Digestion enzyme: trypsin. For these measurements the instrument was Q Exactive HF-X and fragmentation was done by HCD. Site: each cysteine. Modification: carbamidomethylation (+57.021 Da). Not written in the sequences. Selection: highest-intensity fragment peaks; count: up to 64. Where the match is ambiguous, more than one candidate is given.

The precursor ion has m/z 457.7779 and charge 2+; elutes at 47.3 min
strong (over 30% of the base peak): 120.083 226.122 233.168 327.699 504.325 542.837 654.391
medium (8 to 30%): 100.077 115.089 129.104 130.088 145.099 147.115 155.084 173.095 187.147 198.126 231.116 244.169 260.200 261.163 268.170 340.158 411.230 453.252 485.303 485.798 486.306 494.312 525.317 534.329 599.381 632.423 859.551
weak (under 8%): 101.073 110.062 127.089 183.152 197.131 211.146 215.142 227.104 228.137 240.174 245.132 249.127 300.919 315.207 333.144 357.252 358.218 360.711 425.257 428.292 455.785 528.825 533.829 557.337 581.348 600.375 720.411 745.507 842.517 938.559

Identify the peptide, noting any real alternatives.
LFPELAPK
Confidence: almost certain, 99%
Runners-up: none

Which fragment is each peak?
147.115 y1, 244.169 y2, 315.207 y3, 428.292 y4, 557.337 y5, 654.391 y6, 327.699 y6^2, 261.163 b2, 358.218 b3, 129.104 y1-H2O, 130.088 y1-NH3, 233.168 a2, 411.230 internal PELA, 120.083 imm F

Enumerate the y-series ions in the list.
y1, y2, y3, y4, y5 and y6.

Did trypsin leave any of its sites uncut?
None present.